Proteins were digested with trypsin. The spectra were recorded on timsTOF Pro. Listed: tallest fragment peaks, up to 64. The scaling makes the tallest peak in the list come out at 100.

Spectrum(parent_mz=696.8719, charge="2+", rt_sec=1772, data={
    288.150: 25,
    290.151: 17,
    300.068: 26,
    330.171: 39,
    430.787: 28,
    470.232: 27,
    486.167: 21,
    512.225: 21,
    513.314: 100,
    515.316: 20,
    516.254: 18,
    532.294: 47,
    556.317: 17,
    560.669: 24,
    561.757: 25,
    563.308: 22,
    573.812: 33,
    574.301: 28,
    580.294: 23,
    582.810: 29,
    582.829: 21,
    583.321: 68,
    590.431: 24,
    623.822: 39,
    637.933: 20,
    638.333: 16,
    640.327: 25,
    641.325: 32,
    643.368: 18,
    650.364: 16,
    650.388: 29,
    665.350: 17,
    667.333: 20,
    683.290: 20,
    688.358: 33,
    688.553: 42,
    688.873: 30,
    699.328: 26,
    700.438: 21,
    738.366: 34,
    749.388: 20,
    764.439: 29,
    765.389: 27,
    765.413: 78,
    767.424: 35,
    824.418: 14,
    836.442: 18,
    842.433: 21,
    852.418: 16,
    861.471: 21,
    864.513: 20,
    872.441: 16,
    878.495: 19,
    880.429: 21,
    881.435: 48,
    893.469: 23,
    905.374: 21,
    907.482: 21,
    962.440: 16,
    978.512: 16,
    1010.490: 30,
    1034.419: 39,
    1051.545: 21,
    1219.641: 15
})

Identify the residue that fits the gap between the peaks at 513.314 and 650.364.
That is a gap of 137.050, so it matches histidine (H) (residue mass 137.059).

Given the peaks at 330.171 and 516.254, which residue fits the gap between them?
Gap 186.083: tryptophan (W), residue mass 186.079.

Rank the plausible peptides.
LDTWINHPIQR
Estimated confidence: very likely, 95%
Next best: none found

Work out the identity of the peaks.
b3 at 330.17, y4 at 513.31, b4 at 516.25, y8++ at 532.29, y9-H2O++ at 573.81, y9-NH3++ at 574.30, y9++ at 582.81, y10++ at 640.33, y5 at 650.36, precursor-NH3++ at 688.36, b7 at 880.43

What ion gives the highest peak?
For m/z 513.314, the assignment is y4: the last 4 residues (PIQR), charge 1+.

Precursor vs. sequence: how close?
By calculation the m/z is 696.8728, which means an error of -1.2 ppm.

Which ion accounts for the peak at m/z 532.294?
The identity of the m/z 532.294 peak is y8++: the last 8 residues (WINHPIQR), charge 2+.

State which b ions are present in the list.
b3, b4 and b7.